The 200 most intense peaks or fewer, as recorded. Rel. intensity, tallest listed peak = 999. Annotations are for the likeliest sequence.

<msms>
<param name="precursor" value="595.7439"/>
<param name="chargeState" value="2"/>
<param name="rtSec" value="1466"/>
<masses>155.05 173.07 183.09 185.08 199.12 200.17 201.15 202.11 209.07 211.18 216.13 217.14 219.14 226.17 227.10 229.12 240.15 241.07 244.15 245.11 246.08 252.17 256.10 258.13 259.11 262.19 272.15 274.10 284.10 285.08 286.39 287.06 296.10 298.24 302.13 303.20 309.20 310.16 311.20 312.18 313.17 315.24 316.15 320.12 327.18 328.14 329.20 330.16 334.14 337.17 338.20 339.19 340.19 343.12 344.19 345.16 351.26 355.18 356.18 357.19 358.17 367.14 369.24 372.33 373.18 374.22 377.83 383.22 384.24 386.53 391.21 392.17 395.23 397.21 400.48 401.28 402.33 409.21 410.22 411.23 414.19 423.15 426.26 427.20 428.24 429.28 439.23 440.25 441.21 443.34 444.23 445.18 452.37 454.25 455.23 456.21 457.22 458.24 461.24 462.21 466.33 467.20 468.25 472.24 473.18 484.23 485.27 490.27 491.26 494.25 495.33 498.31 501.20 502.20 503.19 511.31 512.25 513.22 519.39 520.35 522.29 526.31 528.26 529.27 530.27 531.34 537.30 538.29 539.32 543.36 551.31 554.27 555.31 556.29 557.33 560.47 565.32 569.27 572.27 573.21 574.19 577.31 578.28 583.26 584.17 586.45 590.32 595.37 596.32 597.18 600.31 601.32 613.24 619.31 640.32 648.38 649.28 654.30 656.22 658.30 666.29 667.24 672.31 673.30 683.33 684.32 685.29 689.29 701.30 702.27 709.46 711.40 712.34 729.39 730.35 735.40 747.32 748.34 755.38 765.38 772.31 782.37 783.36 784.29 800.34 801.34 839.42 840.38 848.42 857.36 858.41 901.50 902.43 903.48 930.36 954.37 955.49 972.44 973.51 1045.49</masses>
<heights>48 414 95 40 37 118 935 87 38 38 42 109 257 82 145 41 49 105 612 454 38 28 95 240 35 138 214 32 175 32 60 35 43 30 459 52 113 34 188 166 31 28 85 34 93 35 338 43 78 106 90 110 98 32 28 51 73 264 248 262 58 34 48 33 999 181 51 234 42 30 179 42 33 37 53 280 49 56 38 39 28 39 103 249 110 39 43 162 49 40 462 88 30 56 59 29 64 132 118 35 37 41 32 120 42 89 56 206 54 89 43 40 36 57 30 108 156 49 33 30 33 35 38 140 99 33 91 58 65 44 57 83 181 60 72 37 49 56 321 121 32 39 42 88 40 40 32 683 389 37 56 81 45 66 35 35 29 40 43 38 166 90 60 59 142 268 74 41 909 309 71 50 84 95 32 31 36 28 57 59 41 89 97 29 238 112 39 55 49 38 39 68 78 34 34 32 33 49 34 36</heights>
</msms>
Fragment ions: 219.14 (y2 +EA), 334.14 (y3 +D), 391.21 (y4 +G), 490.27 (y5 +V), 619.31 (y6 +E), 747.32 (y7 +Q), 244.15 (b2 +DQ), 373.18 (b3 +E), 444.23 (b4 +A), 572.27 (b5 +Q), 701.30 (b6 +E), 800.34 (b7 +V), 857.36 (b8 +G), 972.44 (b9 +D), 201.15 (y2-H2O), 316.15 (y3-H2O), 472.24 (y5-H2O), 601.32 (y6-H2O), 729.39 (y7-H2O), 226.17 (b2-H2O), 227.10 (b2-NH3), 355.18 (b3-H2O), 426.26 (b4-H2O), 427.20 (b4-NH3), 554.27 (b5-H2O), 683.33 (b6-H2O), 684.32 (b6-NH3), 782.37 (b7-H2O), 783.36 (b7-NH3), 839.42 (b8-H2O), 840.38 (b8-NH3), 216.13 (a2), 345.16 (a3), 374.22 (b3 isotope), 392.17 (y4 isotope), 445.18 (b4 isotope), 473.18 (y5-H2O isotope), 491.26 (y5 isotope), 573.21 (b5 isotope), 685.29 (b6-NH3 isotope), 702.27 (b6 isotope), 784.29 (b7-NH3 isotope), 973.51 (b9 isotope)
Call: DQEAQEVGDEA
Estimated confidence: 99%
Other possibilities: -
Mods: none; Chemical formula: C46H71N13O24; Monoisotopic mass: 1189.4735 Da; Explained intensity: 40%; Cleavages seen: 8 of 10; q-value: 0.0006; Measured neutral mass: 1189.473 Da; Stretches of unproven order: D1-Q2, E10-A11

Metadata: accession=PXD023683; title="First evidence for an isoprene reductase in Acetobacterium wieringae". Sample details: organism: enrichment culture (Acetobacterium wieringae and Comamonas sp.); material: cells; medium: H2/bicarbonate minimal medium; treatment: isoprene; time: 10 days. Digest: trypsin. Run on Orbitrap Fusion Lumos, fragmented with HCD. The fragment scans are low resolution (about ±0.5 m/z).